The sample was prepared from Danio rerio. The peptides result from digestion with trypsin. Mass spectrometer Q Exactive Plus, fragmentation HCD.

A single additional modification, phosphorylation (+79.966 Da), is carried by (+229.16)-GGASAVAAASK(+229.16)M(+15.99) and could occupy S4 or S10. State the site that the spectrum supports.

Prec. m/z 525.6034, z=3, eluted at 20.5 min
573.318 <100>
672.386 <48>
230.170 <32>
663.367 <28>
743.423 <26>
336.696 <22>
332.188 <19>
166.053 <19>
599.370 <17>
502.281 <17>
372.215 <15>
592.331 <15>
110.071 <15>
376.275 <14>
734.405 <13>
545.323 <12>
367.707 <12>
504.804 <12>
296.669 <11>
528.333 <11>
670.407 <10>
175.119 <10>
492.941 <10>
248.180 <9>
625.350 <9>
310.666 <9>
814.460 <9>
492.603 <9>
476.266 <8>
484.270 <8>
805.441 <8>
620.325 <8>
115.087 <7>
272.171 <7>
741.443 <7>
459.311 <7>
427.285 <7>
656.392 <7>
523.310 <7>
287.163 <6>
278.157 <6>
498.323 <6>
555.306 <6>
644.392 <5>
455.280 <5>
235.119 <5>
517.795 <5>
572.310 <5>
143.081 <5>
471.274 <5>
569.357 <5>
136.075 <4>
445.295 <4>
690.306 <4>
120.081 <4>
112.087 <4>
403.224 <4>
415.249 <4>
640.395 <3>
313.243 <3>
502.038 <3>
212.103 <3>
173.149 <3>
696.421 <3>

The answer is S10, corresponding to (+229.16)-GGASAVAAAS(+79.97)K(+229.16)M(+15.99). With the modification on S10 there is a fit to b(5) at 573.318, b(6) at 672.386 and b(7) at 743.423; with it on S4 there is not.

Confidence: 99%
Matched peaks: {"115.09": "internal AA-CO", "143.08": "internal AA", "166.05": "y(1)", "230.17": "tag ion", "296.67": "y(3)-H3PO4^2", "332.19": "y(4)-H3PO4^2", "367.71": "y(5)-H3PO4^2", "403.22": "y(6)-H3PO4^2", "415.25": "b(3)", "459.31": "y(2)-CH4SO", "484.27": "b(4)-H2O", "492.94": "parent-H3PO4^3", "502.28": "b(4)", "523.31": "y(2)", "545.32": "a(5)", "555.31": "b(5)-H2O", "573.32": "b(5)", "592.33": "y(3)-H3PO4", "644.39": "a(6)", "656.39": "b(11)-H3PO4^2", "663.37": "y(4)-H3PO4", "672.39": "b(6)", "690.31": "y(3)", "734.41": "y(5)-H3PO4", "743.42": "b(7)", "805.44": "y(6)-H3PO4", "814.46": "b(8)"}